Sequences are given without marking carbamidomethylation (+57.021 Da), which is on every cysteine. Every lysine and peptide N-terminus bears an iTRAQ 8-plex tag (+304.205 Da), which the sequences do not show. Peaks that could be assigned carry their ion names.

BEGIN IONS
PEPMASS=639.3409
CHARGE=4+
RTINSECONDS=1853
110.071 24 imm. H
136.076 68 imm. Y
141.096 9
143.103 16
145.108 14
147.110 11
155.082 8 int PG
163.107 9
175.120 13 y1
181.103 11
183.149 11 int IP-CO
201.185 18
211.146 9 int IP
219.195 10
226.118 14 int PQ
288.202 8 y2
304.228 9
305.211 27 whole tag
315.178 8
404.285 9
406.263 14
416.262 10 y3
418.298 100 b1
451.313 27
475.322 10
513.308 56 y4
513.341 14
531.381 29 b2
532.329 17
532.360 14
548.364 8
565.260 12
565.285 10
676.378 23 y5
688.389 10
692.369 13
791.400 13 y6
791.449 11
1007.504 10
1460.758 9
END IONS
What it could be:
* LIPGTTAHPLLTEDDYPQIR, 90%
Precursor error: -15.7 ppm | Intensity explained: 58% | Source protein: Amine oxidase (Ahy_A01g000871, A0A445ELD2) | Residues: 551-570 | Measured neutral mass: 2553.334 Da | Order not shown by the fragments: P3-D14

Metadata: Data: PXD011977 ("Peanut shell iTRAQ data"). The biological source of the sample is Arachis hypogaea. Sample conditions: run type: fraction series; material: shell; extract: high-pH reversed-phase peptide fraction; itraq channels: mixed treatment conditions. The peptides come from proteins digested with trypsin. Instrument = TripleTOF 5600.